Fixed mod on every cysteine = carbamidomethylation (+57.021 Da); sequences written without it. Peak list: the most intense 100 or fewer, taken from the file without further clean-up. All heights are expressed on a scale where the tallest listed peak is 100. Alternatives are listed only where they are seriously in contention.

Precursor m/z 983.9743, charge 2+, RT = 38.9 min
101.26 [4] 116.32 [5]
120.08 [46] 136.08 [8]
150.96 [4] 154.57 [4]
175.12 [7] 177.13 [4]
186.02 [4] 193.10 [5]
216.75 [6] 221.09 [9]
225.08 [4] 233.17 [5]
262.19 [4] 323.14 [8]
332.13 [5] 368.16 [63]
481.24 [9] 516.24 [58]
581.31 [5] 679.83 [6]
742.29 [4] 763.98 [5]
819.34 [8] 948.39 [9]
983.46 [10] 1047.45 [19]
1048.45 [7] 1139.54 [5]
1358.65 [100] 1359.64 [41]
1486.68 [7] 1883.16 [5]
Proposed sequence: GYFIQPTIVESTDPEDR
Assignment confidence: 99%
Share of listed intensity explained: 66% | Bond coverage: 8 of 16 | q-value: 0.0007 | Species: Periplaneta americana | Order not fixed by the main ion series: G1-Y2, P6-V9, S11-D13, P14-D16
Peak labels:
120.08  imm(F)
136.08  imm(Y)
175.12  y1
193.10  a2
221.09  b2
368.16  b3
481.24  b4
516.24  y4
679.83  y12++
819.34  y7
948.39  y8
1358.65  y12

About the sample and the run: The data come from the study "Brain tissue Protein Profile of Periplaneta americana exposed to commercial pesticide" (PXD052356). The origin of the sample is Periplaneta americana. Digestion of the proteins employed trypsin. The spectra come from Q Exactive, and fragmentation was by HCD.